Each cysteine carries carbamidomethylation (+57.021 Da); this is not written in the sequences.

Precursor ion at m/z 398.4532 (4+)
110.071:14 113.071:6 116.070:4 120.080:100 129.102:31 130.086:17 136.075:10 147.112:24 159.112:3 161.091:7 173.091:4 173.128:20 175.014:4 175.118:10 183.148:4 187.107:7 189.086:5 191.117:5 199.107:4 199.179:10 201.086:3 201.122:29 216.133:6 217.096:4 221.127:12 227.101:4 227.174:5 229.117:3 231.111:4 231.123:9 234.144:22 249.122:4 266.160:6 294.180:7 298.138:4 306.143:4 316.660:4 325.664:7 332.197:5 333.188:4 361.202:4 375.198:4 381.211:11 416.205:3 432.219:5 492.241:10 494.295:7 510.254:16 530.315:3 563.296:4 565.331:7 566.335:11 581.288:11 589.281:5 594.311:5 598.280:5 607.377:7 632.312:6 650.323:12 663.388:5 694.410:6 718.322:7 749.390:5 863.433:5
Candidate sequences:
#1 KHPEASVNFAEFSK (prob. 99%)
Mods: none
Formula: C72H107N19O22
Share of listed intensity explained: 59%
Precursor neutral mass: 1589.784 Da
Order taken from the database: K1-H2, P3-A5
Matched peaks: [(120.080, "F immonium"), (129.102, "y(1)-H2O+"), (147.112, "y(1)+"), (234.144, "y(2)+"), (130.086, "y(1)-NH3+"), (510.254, "y(4)+"), (110.071, "H immonium"), (650.323, "b(6)+"), (381.211, "y(3)+"), (581.288, "y(5)+"), (492.241, "y(4)-H2O+"), (325.664, "b(6)++"), (187.107, "SV internal"), (216.133, "y(2)-H2O+"), (266.160, "b(2)+"), (632.312, "b(6)-H2O+"), (863.433, "b(8)+"), (749.390, "b(7)+"), (432.219, "b(8)++"), (598.280, "PEASVN internal"), (563.296, "b(5)+"), (298.138, "PEA internal"), (375.198, "b(7)++"), (199.107, "PE-CO internal"), (316.660, "b(6)-H2O++"), (173.091, "EA-CO internal"), (227.101, "PE internal"), (159.112, "SV-CO internal"), (201.086, "EA internal")]

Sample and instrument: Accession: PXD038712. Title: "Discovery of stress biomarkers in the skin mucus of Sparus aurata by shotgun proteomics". Sample species: Sparus aurata. Sample conditions: material: skin mucus; treatment: hypoxia. Proteins were cut into peptides with trypsin. The instrument used was Q Exactive.